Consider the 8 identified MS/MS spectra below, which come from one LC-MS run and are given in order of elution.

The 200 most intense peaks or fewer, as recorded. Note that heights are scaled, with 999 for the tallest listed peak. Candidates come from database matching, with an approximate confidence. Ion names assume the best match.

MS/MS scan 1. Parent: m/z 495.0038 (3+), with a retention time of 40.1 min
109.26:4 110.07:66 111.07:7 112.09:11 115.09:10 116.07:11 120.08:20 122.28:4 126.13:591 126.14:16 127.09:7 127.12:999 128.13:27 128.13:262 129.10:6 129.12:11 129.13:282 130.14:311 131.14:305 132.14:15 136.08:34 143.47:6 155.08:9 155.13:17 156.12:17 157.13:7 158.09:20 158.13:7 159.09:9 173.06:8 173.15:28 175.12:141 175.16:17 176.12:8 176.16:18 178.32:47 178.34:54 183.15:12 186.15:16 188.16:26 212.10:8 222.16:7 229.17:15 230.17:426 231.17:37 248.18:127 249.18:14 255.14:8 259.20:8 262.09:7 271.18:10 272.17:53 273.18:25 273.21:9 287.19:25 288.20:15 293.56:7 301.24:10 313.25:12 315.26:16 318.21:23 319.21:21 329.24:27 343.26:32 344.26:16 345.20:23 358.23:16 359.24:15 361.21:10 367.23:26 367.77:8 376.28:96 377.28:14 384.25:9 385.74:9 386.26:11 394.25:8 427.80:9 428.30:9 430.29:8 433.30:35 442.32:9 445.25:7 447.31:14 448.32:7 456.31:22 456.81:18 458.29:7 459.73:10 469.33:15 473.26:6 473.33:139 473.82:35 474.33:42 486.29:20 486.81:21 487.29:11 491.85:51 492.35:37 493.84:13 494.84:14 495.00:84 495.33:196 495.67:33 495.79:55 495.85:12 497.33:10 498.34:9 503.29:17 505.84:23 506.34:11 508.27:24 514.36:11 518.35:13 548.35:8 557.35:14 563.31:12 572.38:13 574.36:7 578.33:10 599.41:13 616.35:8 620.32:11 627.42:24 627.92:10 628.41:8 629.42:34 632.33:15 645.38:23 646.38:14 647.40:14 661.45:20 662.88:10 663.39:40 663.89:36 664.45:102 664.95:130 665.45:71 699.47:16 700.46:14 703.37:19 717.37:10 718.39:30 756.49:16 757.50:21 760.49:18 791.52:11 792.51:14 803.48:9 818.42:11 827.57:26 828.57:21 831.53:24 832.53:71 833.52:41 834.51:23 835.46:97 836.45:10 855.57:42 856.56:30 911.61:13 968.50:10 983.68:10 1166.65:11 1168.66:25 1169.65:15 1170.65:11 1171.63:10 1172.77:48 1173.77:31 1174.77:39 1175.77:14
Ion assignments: y1 +K(+229.16) 376.28, y2 +P 473.33, y4 +GV 629.42, b1 +(+229.16)-G 287.19, b3 +PI 497.33, b4^2 +K(+229.16) 427.80, b5 +G 911.61, b5^2 456.31, b6^2 +V 505.84, a1 259.20, a3 469.33, precursor^3 495.00, tag ion 230.17, tag reporter 126.13, tag reporter 127.12, tag reporter 128.13, tag reporter 128.13, tag reporter 129.13, tag reporter 130.14, tag reporter 131.14, tag reporter M+1 132.14, tag ion M+1 231.17, y1 M+1 377.28, b4^2 M+1 428.30, b5^2 M+1 456.81, y2 M+1 474.33
Call: (+229.16)-GPIK(+229.16)GVPK(+229.16)
Match confidence: 90%
Matched intensity: 53%

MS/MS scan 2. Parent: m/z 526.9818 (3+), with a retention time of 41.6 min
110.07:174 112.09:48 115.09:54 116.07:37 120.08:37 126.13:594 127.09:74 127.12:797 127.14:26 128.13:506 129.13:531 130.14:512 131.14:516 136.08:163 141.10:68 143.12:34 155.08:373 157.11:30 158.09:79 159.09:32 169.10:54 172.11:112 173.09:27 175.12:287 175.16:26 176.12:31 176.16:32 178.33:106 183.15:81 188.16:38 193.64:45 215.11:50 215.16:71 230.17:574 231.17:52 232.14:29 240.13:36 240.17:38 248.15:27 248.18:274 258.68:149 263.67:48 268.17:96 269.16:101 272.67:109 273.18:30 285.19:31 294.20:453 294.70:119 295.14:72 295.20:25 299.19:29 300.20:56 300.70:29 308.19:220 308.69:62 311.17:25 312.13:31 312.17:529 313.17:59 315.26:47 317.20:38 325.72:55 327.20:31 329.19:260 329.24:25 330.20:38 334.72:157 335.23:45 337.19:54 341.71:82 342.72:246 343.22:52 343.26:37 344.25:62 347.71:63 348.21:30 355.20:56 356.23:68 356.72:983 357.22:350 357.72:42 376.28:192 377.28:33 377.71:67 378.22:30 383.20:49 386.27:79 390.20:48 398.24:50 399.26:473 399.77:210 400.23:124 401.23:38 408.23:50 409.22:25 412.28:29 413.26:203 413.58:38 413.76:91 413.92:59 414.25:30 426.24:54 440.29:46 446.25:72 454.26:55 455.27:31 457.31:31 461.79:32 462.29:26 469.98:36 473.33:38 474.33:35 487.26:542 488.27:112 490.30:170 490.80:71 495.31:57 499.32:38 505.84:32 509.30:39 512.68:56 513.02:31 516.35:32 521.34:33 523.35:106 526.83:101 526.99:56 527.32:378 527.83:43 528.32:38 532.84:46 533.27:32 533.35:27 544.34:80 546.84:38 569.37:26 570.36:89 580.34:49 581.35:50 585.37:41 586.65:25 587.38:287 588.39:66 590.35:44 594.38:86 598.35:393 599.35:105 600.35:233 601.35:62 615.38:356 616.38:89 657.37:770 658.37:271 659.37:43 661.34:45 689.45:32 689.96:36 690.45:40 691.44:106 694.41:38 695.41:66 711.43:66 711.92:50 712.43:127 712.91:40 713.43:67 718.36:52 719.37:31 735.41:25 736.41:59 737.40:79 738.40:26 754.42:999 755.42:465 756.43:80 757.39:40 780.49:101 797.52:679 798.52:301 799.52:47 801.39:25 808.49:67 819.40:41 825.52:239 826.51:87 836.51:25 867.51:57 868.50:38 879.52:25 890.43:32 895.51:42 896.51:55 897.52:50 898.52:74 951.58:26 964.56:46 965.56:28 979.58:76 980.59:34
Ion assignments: y1 +R 175.12, y2 +G 232.14, y3 +P 329.19, y4 +A 400.23, y5 +S 487.26, y6 +L 600.35, y7 +G 657.37, y8 +P 754.42, y8^2 377.71, y9 +L 867.51, y10 +P 964.56, b1 +(+229.16)-R 386.27, b1^2 193.64, b2 +A 457.31, b3 +S 544.34, b3^2 272.67, b4 +A 615.38, b4^2 308.19, b5 +P 712.43, b5^2 356.72, b6 +L 825.52, b6^2 413.26, b7^2 +P 461.79, b8 +G 979.58, b8^2 490.30, b9^2 +L 546.84, b10^2 +S 590.35, y1-H2O 157.11, y1-NH3 158.09, y2-NH3 215.11, y3-NH3 312.17, y4-NH3 383.20, y8-H2O 736.41, y8-NH3 737.40, y11-H2O^2 509.30, b3-H2O^2 263.67, b4-NH3 598.35, b4-H2O^2 299.19, b5-NH3 695.41, b5-H2O^2 347.71, b6-NH3 808.49, b10-H2O^2 581.35, a3 516.35, a4 587.38, a6 797.52, PG-CO internal 127.09, AP-CO internal 141.10, PG internal 155.08, AP internal 169.10, LPG internal 268.17, PGLS internal 355.20, PGLSA internal 426.24, immonium R-NH3 112.09, tag ion 230.17, tag reporter 126.13, tag reporter 127.12, tag reporter 128.13, tag reporter 129.13, tag reporter 130.14, tag reporter 131.14, y1 M+1 176.12, tag ion M+1 231.17, b3^2 M+1 273.18, b4^2 M+1 308.69, y3 M+1 330.20, b5^2 M+1 357.22, b5^2 M+2 357.72, y8^2 M+1 378.22, y4 M+1 401.23, b6^2 M+1 413.76, b7^2 M+1 462.29, y5 M+1 488.27, b8^2 M+1 490.80, a4 M+1 588.39, b4-NH3 M+1 599.35, y6 M+1 601.35, b4 M+1 616.38, y7 M+1 658.37, y7 M+2 659.37, b5 M+1 713.43, y8-NH3 M+1 738.40, y8 M+1 755.42, y8 M+2 756.43, a6 M+1 798.52, a6 M+2 799.52, b6 M+1 826.51, y9 M+1 868.50, y10 M+1 965.56, b8 M+1 980.59
Call: (+229.16)-RASAPLPGLSAPGR
Match confidence: 99%
Matched intensity: 68%

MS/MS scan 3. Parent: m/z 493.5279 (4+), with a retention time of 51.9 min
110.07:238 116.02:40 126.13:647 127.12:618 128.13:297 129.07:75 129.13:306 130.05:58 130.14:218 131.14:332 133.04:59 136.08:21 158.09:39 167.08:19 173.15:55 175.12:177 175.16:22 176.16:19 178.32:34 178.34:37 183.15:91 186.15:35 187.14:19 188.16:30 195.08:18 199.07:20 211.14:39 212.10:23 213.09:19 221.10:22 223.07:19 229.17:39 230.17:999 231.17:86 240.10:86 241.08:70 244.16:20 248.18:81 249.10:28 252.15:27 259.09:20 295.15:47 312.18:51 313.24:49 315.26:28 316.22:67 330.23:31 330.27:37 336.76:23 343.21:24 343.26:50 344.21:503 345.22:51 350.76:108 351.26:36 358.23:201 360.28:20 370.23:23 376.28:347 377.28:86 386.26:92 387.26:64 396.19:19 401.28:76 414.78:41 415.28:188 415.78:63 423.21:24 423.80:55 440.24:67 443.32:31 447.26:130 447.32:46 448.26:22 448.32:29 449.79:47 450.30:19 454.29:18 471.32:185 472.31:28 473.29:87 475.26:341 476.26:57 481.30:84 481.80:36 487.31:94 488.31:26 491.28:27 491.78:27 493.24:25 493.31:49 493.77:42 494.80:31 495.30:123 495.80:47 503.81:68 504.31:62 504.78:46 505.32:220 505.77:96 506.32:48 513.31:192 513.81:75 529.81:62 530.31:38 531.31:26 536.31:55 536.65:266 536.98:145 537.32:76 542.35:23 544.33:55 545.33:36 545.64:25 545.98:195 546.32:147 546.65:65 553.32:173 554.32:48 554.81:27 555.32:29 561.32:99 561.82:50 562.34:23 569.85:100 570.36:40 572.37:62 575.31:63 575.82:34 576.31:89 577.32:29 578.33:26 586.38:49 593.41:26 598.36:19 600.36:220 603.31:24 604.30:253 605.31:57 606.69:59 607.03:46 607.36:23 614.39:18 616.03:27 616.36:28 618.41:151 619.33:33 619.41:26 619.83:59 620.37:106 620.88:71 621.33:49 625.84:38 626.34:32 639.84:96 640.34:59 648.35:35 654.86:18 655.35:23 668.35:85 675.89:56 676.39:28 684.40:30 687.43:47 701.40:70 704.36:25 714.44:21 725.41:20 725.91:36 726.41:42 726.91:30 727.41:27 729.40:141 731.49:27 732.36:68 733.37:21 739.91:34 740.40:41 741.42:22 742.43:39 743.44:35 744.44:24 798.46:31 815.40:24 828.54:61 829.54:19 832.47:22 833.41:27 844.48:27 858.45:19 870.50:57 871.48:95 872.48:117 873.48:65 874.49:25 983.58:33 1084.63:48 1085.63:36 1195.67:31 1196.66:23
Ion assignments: y1 +R 175.12, y2 +H 312.18, y3 +Q 440.24, y4 +L 553.32, y5 +D 668.35, y6^2 +K(+229.16) 513.31, y7^2 +I 569.85, y8^2 +T 620.37, y9^2 +Q 684.40, b1 +(+229.16)-N 344.21, b2 +M 475.26, b3 +E 604.30, b4 +Q 732.36, b5 +T 833.41, y1-NH3 158.09, y2-NH3 295.15, y3-NH3 423.21, y9-NH3^2 675.89, y10-NH3^2 740.40, b5-H2O 815.40, a1 316.22, a2 447.26, a3 576.31, a4 704.36, IK(+229.16)D internal 586.38, TIK(+229.16)D internal 687.43, K(+229.16)DLQ internal 714.44, immonium H 110.07, tag ion 230.17, tag reporter 126.13, tag reporter 127.12, tag reporter 128.13, tag reporter 129.13, tag reporter 130.14, tag reporter 131.14, tag ion M+1 231.17, b1 M+1 345.22, a2 M+1 448.26, b2 M+1 476.26, y6^2 M+1 513.81, y4 M+1 554.32, y7^2 M+1 570.36, b3 M+1 605.31, y8^2 M+1 620.88, y9-NH3^2 M+1 676.39, b4 M+1 733.37
Call: (+229.16)-NMEQTIK(+229.16)DLQHR
Match confidence: 99%
Matched intensity: 45%

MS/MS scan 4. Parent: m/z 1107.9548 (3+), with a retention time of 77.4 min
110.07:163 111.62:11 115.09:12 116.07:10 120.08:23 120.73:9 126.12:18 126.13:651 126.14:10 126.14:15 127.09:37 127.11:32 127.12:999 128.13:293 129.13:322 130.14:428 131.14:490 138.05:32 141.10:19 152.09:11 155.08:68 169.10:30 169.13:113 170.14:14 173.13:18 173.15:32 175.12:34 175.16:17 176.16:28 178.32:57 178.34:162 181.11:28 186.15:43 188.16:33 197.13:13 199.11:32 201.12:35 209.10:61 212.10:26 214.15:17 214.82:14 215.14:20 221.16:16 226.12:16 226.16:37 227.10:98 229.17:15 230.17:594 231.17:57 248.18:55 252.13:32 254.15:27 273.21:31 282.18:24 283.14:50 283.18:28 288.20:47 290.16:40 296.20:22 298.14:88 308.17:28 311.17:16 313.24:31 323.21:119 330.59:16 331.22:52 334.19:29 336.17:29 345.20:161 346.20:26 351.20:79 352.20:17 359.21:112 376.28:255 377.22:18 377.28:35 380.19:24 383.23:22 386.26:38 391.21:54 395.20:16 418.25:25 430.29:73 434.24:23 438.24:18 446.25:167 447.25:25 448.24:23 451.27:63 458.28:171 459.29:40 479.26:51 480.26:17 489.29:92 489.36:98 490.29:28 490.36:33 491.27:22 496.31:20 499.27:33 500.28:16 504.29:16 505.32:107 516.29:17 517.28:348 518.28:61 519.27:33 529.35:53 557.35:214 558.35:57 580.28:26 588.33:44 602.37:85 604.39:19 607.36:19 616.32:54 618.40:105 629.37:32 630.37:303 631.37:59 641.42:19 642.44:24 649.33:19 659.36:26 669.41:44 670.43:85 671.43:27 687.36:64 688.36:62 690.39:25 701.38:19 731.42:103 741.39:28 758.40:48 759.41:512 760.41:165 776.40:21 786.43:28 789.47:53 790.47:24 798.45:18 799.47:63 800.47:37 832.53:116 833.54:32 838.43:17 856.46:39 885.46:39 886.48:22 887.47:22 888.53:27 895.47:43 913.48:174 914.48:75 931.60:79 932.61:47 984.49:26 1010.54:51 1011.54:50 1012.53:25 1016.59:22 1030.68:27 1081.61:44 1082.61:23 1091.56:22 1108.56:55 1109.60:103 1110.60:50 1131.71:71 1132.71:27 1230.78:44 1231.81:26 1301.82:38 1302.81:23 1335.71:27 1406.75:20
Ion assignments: y1 +K(+229.16) 376.28, y2 +L 489.36, y3 +D 604.39, y5 +GQ 789.47, y7 +QV 1016.59, b1 +(+229.16)-D 345.20, b2 +L 458.28, b3 +V 557.35, b4 +I 670.43, b5 +E 799.47, y7-NH3^2 500.28, a2 430.29, a3 529.35, a4 642.44, immonium F 120.08, tag ion 230.17, tag reporter 126.12, tag reporter 126.13, tag reporter 126.14, tag reporter 127.12, tag reporter 128.13, tag reporter 129.13, tag reporter 130.14, tag reporter 131.14, tag ion M+1 231.17, b1 M+1 346.20, y1 M+1 377.28, b2 M+1 459.29, y2 M+1 490.36, b3 M+1 558.35, b4 M+1 671.43, y5 M+1 790.47, b5 M+1 800.47
Call: (+229.16)-DLVIEPDVK(+229.16)PAFSSYSVQVGQDLK(+229.16)
Match confidence: 90%
Matched intensity: 43%

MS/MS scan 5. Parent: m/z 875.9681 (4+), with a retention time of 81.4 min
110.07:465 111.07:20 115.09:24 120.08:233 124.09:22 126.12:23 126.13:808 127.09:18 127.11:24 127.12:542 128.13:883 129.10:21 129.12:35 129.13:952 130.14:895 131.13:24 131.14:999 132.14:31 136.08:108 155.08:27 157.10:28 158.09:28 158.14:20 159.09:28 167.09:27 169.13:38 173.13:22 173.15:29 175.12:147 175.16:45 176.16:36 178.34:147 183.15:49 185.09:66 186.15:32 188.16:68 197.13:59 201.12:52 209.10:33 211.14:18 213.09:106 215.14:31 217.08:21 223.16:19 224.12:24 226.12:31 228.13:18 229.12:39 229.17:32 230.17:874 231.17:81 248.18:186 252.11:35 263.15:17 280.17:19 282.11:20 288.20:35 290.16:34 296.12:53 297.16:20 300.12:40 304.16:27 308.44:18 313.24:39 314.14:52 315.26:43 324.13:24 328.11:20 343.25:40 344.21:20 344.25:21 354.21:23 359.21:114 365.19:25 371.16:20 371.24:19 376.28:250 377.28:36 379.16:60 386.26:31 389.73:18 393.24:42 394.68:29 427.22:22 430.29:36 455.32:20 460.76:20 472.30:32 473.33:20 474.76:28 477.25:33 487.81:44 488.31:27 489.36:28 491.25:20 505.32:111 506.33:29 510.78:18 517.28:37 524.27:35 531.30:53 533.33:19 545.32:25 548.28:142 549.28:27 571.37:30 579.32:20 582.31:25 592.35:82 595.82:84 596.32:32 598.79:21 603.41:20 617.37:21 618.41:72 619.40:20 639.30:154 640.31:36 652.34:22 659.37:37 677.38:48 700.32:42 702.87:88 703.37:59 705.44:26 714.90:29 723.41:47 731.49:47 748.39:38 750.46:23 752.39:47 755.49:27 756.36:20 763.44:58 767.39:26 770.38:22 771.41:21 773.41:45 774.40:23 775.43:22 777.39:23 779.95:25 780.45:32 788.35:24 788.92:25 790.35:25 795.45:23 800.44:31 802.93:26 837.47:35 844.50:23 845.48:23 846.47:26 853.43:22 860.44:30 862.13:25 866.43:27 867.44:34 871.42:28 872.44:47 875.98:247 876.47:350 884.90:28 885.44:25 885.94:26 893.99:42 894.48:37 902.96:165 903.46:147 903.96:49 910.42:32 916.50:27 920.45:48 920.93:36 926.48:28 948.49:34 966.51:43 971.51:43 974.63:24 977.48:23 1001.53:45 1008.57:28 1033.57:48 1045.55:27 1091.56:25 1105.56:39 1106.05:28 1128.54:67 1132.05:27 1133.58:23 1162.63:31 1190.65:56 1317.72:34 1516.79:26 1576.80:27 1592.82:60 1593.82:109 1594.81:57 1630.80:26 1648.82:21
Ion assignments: y1 +K(+229.16) 376.28, y2 +E 505.32, y3 +L 618.41, y4 +L 731.49, b1 +(+229.16)-Y 393.24, b2 +M 524.27, b3 +D 639.30, b4 +I 752.39, b5 +N 866.43, b7 +FD 1128.54, b11^2 902.96, b16^2 1133.58, precursor^4 875.98, IGG internal 228.13, GGH internal 252.11, HIN internal 365.19, DFK(+229.16)G internal 677.38, immonium H 110.07, immonium F 120.08, immonium Y 136.08, tag ion 230.17, tag reporter 126.12, tag reporter 126.13, tag reporter 127.12, tag reporter 128.13, tag reporter 129.13, tag reporter 130.14, tag reporter 131.14, immonium H M+1 111.07, tag reporter M+1 132.14, tag ion M+1 231.17, y1 M+1 377.28, y2 M+1 506.33, y3 M+1 619.40, b3 M+1 640.31, b11^2 M+1 903.46, b11^2 M+2 903.96
Call: (+229.16)-YMDINFDFK(+229.16)GDPIGGHINNYLLEK(+229.16)
Match confidence: 90%
Matched intensity: 58%

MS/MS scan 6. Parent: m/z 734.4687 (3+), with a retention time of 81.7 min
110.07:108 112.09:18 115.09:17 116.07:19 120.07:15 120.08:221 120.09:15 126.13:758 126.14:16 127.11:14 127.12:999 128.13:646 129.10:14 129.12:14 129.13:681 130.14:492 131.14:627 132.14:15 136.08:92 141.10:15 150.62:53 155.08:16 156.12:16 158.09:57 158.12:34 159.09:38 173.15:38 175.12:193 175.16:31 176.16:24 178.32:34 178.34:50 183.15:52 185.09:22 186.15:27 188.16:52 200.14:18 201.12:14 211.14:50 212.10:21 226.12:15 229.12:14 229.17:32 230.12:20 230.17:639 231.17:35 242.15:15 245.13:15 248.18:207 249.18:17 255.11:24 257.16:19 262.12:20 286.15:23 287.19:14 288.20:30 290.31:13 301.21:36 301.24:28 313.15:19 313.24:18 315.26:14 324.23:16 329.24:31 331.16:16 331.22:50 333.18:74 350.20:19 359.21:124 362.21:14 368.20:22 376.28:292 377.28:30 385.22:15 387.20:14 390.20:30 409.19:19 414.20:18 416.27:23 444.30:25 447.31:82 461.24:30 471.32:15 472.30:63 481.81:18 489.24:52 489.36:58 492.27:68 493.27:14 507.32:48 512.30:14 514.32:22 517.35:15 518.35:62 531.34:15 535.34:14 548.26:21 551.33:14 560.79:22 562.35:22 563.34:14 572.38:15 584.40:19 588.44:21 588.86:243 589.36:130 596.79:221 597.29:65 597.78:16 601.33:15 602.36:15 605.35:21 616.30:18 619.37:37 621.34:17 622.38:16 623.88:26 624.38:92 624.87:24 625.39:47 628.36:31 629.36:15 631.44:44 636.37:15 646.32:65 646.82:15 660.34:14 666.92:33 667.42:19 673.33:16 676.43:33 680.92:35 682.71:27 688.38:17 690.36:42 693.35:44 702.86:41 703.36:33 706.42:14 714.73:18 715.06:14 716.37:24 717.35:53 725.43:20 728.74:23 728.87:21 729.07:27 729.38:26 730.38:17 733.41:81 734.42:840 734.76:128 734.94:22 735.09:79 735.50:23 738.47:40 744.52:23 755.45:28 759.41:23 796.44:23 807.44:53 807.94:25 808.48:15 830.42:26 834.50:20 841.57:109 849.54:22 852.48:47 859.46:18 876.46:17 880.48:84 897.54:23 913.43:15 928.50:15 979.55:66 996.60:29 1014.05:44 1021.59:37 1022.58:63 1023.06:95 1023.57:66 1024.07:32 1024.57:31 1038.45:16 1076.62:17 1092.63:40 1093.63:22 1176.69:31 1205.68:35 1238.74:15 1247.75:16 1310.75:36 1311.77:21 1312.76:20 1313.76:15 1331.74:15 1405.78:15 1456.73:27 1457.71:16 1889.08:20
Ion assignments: y1 +K(+229.16) 376.28, y2 +A 447.31, y3 +A 518.35, y4 +L 631.44, y5 +L 744.52, y6 +P 841.57, b2 +(+229.16)-FD 492.27, b3 +I 605.35, b4^2 +K(+229.16) 481.81, b5^2 +V 531.34, b6 +D 1176.69, b6^2 588.86, b7 +A 1247.75, b7^2 624.38, b8^2 +I 680.92, y9-NH3^2 562.35, IPL internal 324.23, immonium F 120.08, tag ion 230.17, tag reporter 126.13, tag reporter 127.12, tag reporter 128.13, tag reporter 129.13, tag reporter 130.14, tag reporter 131.14, tag reporter M+1 132.14, tag ion M+1 231.17, y1 M+1 377.28, b2 M+1 493.27, b6^2 M+1 589.36
Call: (+229.16)-FDIK(+229.16)VDAIPLLAAK(+229.16)
Match confidence: 99%
Matched intensity: 50%
Likely interfering peptide: (+229.16)-VSFLSALEEYTK(+229.16)K(+229.16) (3+), giving b3 563.34, b4 676.43, b6 834.50, b8 1076.62

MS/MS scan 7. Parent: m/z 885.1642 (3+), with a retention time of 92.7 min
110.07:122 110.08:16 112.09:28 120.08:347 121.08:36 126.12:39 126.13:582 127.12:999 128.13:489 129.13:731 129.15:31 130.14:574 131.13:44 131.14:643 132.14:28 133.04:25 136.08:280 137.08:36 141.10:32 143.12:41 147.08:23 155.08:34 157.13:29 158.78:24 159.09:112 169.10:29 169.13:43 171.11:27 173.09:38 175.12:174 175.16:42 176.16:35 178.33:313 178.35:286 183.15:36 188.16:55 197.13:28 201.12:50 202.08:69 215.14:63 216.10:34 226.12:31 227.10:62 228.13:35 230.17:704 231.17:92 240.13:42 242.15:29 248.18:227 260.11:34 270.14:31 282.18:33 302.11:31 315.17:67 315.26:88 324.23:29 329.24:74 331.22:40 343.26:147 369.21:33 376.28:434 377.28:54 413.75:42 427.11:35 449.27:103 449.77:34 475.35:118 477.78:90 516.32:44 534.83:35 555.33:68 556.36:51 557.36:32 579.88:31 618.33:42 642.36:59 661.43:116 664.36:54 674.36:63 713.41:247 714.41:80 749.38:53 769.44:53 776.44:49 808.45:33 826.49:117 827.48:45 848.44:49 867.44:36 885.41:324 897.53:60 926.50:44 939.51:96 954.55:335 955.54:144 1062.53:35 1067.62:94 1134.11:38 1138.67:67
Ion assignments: y1 +K(+229.16) 376.28, y2 +V 475.35, y3 +W 661.43, y3^2 331.22, y5 +YD 939.51, b1 +(+229.16)-L 343.26, b3 +PD 555.33, b5 +SA 713.41, b6 +L 826.49, b7 +A 897.53, b8 +G 954.55, b9 +L 1067.62, b10 +A 1138.67, a1 315.26, LAG internal 242.15, SNL internal 315.17, immonium Y 136.08, immonium W 159.09, tag ion 230.17, tag reporter 126.12, tag reporter 126.13, tag reporter 127.12, tag reporter 128.13, tag reporter 129.13, tag reporter 130.14, tag reporter 131.14, tag reporter M+1 132.14, immonium Y M+1 137.08, tag ion M+1 231.17, y1 M+1 377.28, b5 M+1 714.41, b8 M+1 955.54
Call: (+229.16)-LPDSALAGLAYSNLVYDWVK(+229.16)
Match confidence: 99%
Matched intensity: 64%

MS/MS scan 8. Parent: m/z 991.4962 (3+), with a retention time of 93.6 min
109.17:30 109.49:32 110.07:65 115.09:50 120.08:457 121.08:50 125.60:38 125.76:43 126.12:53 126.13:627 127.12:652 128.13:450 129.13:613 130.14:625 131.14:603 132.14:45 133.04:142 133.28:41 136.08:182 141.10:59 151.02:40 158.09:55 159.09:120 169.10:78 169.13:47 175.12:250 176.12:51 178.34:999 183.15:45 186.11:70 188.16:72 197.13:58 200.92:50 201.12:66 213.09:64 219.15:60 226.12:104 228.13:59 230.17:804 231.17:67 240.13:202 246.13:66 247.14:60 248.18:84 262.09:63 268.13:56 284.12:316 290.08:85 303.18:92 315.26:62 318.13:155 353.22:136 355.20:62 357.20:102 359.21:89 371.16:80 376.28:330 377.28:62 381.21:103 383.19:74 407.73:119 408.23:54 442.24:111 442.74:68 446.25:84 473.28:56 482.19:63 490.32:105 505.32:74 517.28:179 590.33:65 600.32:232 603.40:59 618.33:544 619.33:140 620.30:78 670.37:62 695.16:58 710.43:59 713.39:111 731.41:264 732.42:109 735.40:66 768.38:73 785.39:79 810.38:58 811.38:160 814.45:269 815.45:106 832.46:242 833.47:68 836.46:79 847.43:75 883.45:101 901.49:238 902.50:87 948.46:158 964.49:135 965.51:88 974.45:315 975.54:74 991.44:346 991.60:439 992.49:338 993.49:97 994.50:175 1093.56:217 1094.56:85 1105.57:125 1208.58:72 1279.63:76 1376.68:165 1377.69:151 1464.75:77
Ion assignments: y1 +R 175.12, y2 +Q 303.18, y4 +WM 620.30, y6 +VQ 847.43, y7 +F 994.50, y8 +V 1093.56, y9 +D 1208.58, y10 +A 1279.63, y11 +P 1376.68, b1 +(+229.16)-E 359.21, b2 +S 446.25, b3 +A 517.28, b4 +T 618.33, b5 +I 731.41, b6 +T 832.46, b8 +C(+57.02)L 1105.57, y1-NH3 158.09, b4-H2O 600.32, b6-H2O 814.45, a4 590.33, PAD internal 284.12, SPAD internal 371.16, PADV internal 383.19, immonium F 120.08, immonium C(cam) 133.04, immonium W 159.09, tag ion 230.17, tag reporter 126.12, tag reporter 126.13, tag reporter 127.12, tag reporter 128.13, tag reporter 129.13, tag reporter 130.14, tag reporter 131.14, immonium F M+1 121.08, tag reporter M+1 132.14, y1 M+1 176.12, tag ion M+1 231.17, b4 M+1 619.33, b5 M+1 732.42, b6 M+1 833.47, y8 M+1 1094.56, y11 M+1 1377.69
Call: (+229.16)-ESATITC(+57.02)LVTGFSPADVFVQWMQR
Match confidence: 99%
Matched intensity: 55%

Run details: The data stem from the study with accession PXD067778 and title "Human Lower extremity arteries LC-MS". Sampled organism(s): Homo sapiens. Experimental condition: material: lower extremity artery. Digestion was done with trypsin. Instrument: TripleTOF 5600 (fragmentation by HCD).